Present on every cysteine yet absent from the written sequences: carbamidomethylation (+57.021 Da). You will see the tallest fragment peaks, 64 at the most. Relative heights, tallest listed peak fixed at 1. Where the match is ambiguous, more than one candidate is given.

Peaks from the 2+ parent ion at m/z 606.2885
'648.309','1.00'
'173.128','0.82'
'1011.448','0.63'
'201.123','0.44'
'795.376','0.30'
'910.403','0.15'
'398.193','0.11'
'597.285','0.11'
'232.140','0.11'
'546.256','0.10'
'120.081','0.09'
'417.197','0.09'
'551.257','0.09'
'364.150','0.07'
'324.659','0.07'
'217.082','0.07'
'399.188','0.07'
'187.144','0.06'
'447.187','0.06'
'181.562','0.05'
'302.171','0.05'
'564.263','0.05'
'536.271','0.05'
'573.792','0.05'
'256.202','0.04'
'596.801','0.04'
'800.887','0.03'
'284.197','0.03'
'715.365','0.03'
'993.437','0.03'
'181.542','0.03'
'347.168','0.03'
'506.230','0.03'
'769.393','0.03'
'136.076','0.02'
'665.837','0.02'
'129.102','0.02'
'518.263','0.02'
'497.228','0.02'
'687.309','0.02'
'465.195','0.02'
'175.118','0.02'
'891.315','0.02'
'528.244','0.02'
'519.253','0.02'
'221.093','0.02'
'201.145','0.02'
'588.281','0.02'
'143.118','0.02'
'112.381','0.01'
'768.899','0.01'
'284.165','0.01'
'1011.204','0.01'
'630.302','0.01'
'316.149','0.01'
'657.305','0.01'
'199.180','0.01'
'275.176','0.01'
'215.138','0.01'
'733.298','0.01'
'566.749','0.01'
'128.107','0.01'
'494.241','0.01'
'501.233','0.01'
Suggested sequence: TVTDFPGFDGR - confident, 99%
Modifications: none | Formula: C54H78N14O18 | Precursor error: +0.5 ppm | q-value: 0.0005 | Protein: Annexin A5 (Anxa5, P48036) | Position in protein: 6-16 | Species: Mus musculus | Measured neutral mass: 1210.562 Da | Termini: one end was not made by the enzyme | Order not fixed by the main ion series: T1-V2
Labelled peaks:
'648.309','1.00' y6+
'173.128','0.82' a2+
'1011.448','0.63' y9+
'201.123','0.44' b2+
'795.376','0.30' y7+
'910.403','0.15' y8+
'398.193','0.11' y7++
'597.285','0.11' parent-H2O++
'232.140','0.11' y2+
'546.256','0.10' b5-H2O+
'120.081','0.09' imm(F)
'417.197','0.09' b4+
'551.257','0.09' y5+
'364.150','0.07' int(TDF)
'324.659','0.07' y6++
'217.082','0.07' int(TD)
'399.188','0.07' b4-H2O+
'187.144','0.06' ?
'447.187','0.06' ?
'181.562','0.05' ?
'302.171','0.05' b3+
'564.263','0.05' b5+
'536.271','0.05' a5+
'573.792','0.05' ?
'256.202','0.04' ?
'596.801','0.04' ?
'800.887','0.03' ?
'284.197','0.03' ?
'715.365','0.03' ?
'993.437','0.03' y9-H2O+
'181.542','0.03' ?
'347.168','0.03' y3+
'506.230','0.03' y9++
'769.393','0.03' ?
'136.076','0.02' ?
'665.837','0.02' ?
'129.102','0.02' ?
'518.263','0.02' ?
'497.228','0.02' y9-H2O++
'687.309','0.02' ?
'465.195','0.02' ?
'175.118','0.02' y1+
'891.315','0.02' ?
'528.244','0.02' ?
'519.253','0.02' ?
'221.093','0.02' ?
'201.145','0.02' ?
'588.281','0.02' ?
'143.118','0.02' ?
'112.381','0.01' ?
'768.899','0.01' ?
'284.165','0.01' b3-H2O+
'1011.204','0.01' ?
'630.302','0.01' y6-H2O+
'316.149','0.01' y6-NH3++
'657.305','0.01' ?
'199.180','0.01' ?
'275.176','0.01' ?
'215.138','0.01' ?
'733.298','0.01' ?
'566.749','0.01' ?
'128.107','0.01' ?
'494.241','0.01' y4+
'501.233','0.01' ?

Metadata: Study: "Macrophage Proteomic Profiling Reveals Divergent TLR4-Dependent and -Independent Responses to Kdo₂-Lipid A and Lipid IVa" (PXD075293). Biological source: Mus musculus. Sample details: strain: immortalized bone-marrow-derived macrophages (iBMDM); material: cells; genotype: wild type; treatment: Pam3CSK4 priming then transfected Kdo2-lipid A (double stimulation); time: 6 h priming then 24 h transfection. Peptides were generated by digestion with trypsin. Instrument used: LTQ Orbitrap Elite. Fragmentation used: HCD.